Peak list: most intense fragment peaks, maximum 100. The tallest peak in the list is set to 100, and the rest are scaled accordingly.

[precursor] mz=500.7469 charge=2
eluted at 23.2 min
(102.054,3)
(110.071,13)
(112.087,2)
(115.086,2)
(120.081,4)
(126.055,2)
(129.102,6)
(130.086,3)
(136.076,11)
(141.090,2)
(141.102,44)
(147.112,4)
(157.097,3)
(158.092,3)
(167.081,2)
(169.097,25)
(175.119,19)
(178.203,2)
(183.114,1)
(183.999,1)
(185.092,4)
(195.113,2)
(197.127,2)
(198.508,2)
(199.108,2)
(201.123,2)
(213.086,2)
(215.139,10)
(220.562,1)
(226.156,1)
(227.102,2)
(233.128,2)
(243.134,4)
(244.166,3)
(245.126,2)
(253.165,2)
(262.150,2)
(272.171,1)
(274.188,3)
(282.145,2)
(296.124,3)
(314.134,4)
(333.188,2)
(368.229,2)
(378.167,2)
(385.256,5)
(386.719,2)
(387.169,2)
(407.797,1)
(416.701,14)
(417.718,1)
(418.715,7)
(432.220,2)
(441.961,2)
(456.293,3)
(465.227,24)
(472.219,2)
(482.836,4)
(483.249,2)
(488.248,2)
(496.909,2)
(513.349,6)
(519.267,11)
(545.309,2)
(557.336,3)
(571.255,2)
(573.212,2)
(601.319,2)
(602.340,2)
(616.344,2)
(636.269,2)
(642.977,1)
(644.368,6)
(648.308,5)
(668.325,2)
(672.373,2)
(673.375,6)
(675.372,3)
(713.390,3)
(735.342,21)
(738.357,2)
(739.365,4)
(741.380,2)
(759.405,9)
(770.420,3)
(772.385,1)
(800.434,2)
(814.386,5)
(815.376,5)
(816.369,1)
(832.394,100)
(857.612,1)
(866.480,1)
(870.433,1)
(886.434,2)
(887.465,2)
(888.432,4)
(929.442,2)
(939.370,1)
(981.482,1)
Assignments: {"175.119": "y_1 +R", "262.150": "y_2 +S", "333.188": "y_3 +A", "519.267": "y_4 +W", "648.308": "y_5 +E", "735.342": "y_6 +S", "832.394": "y_7 +P", "416.701": "y_7^2", "929.442": "y_8 +P", "465.227": "y_8^2", "169.097": "b_2 +AP", "158.092": "y_1-17", "245.126": "y_2-17", "814.386": "y_7-18", "141.102": "a_2", "157.097": "internal-PS-28", "167.081": "internal-PS-18", "185.092": "internal-PS", "195.113": "internal-PP", "282.145": "internal-PPS", "296.124": "internal-PSE-18", "314.134": "internal-PSE", "387.169": "internal-EWA", "571.255": "internal-PSEWA", "102.054": "imm. E", "112.087": "imm. R-17"}
Proposed sequence: APPSEWASR
Chance of being right: 99%
Chemical formula: C44H65N13O14
Precursor error: +1.9 ppm
Matched intensity: 59%
Backbone bonds with an ion: 8 of 8
Neutral mass: 999.479 Da
Order taken from the database: none

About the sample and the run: Experimental condition: run type: standard. The fragmentation method was HCD. Sample: chemically synthesised peptides.